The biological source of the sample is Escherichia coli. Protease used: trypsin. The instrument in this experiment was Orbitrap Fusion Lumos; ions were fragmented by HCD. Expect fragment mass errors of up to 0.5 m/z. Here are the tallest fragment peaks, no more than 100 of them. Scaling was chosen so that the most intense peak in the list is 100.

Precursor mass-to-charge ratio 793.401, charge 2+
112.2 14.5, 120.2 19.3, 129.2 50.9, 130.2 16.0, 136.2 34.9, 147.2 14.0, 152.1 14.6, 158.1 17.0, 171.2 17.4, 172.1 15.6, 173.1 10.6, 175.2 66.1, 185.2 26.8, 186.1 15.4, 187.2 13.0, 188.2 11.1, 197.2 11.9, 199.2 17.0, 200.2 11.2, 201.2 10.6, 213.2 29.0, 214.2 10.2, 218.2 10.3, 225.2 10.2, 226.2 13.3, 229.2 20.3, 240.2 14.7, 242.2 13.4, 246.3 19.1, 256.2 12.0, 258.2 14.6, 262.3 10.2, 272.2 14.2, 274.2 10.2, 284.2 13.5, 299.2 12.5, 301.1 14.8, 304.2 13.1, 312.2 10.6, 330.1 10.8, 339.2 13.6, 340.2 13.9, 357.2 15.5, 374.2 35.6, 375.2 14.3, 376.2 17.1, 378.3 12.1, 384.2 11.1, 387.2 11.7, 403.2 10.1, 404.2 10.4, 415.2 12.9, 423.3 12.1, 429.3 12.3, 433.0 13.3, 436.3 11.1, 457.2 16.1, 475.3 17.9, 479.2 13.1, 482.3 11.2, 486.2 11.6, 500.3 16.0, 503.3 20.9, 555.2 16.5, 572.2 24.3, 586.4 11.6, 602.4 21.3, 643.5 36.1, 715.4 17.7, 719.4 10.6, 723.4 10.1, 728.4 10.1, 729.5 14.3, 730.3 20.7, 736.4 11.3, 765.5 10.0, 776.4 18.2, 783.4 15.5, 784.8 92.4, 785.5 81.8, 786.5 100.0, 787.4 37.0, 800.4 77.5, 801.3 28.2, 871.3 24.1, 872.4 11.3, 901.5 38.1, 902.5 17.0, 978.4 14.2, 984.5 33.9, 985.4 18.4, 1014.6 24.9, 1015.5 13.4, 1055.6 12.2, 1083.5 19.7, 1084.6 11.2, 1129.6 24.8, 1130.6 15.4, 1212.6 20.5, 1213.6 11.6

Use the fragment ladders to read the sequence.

The neutral mass calculated from the precursor m/z 793.401 and charge 2+ is 1584.787 Da.

y ions, from the C-terminus, starting at water plus a proton (19.018):
y1 175.2: +156.2 = R
y2 246.3: +71.1 = A
y3 374.2: +127.9 = K/Q
y4 503.3: +129.1 = E
y5 602.4: +99.1 = V
y6 715.4: +113.0 = L/I
y7 786.5: +71.1 = A
y8 901.5: +115.0 = D
y9 1014.6: +113.1 = L/I
y10 1129.6: +115.0 = D
From the last y ion to the whole peptide (MH+): 456.2 = an unread stretch

b series, N-terminal residue first, counted from a proton (1.007):
b2 172.1: +171.1 = a gap that could be G + N
b3 301.1: +129.0 = E
b4 457.2: +156.1 = R
b5 572.2: +115.0 = D
b7 800.4: +228.2 = a gap that could be D + L/I, or E + V, or M + P, or N + N
b8 871.3: +70.9 = A
b9 984.5: +113.2 = L/I
b10 1083.5: +99.0 = V
b11 1212.6: +129.1 = E
What is left from the last b ion to MH+ less water: 355.2 = an unread stretch

These steps get as far as <171.1>ERDLDALVE(K/Q)AR, leaving the gaps open. Any L could be I.

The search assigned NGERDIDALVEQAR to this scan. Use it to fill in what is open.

NG weighs 171.064, for the gap of 171.1.
The peptide's calculated mass is 1584.786 Da.

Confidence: 99%
Peaks accounted for: 175.2 is y1+; 246.3 is y2+; 374.2 is y3+; 503.3 is y4+; 602.4 is y5+; 715.4 is y6+; 786.5 is y7+; 901.5 is y8+; 1014.6 is y9+; 1129.6 is y10+; 643.5 is y11++; 736.4 is y13++; 172.1 is b2+; 301.1 is b3+; 457.2 is b4+; 572.2 is b5+; 800.4 is b7+; 871.3 is b8+; 984.5 is b9+; 1083.5 is b10+; 1212.6 is b11+; 158.1 is y1-NH3+; 357.2 is y3-NH3+; 486.2 is y4-NH3+; 555.2 is b5-NH3+; 429.3 is a4+; 784.8 is precursor-H2O++; 787.4 is y7+ iso1; 801.3 is b7+ iso1; 872.4 is b8+ iso1; 902.5 is y8+ iso1; 985.4 is b9+ iso1; 1015.5 is y9+ iso1; 1084.6 is b10+ iso1; 1130.6 is y10+ iso1; 1213.6 is b11+ iso1